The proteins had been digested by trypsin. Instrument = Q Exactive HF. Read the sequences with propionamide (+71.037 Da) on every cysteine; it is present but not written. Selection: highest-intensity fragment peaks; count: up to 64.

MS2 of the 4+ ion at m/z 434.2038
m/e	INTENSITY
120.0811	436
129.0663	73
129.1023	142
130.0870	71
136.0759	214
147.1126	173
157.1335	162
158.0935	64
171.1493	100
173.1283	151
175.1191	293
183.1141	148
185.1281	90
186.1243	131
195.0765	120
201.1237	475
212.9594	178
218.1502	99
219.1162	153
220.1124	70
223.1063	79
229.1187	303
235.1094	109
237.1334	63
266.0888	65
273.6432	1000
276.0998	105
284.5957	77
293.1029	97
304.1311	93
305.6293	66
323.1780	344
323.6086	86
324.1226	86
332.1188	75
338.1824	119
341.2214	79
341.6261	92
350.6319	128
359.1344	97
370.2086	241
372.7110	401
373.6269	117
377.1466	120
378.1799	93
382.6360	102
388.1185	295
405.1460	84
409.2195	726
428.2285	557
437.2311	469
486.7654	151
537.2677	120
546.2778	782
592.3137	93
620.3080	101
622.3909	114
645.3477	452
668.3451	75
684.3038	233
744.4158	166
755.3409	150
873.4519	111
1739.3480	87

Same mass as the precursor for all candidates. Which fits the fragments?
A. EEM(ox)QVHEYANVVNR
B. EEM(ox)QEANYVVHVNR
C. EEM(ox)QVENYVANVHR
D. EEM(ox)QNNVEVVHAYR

Choice D, EEM(ox)QNNVEVVHAYR.

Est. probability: 99%
Peak identities: 273.6432 is y4²⁺; 546.2778 is y4; 409.2195 is y3; 428.2285 is y7-H2O²⁺; 201.1237 is VE-CO internal; 437.2311 is y7²⁺; 645.3477 is y5; 372.7110 is y6²⁺; 323.1780 is y5²⁺; 229.1187 is VE internal; 388.1185 is b3-H2O; 175.1191 is y1; 136.0759 is Y immonium; 744.4158 is y6; 486.7654 is y8²⁺; 338.1824 is y2; 873.4519 is y7; 235.1094 is AY internal; 276.0998 is M(ox)Q internal; 405.1460 is EM(ox)Q internal; 158.0935 is y1-NH3; 237.1334 is VH internal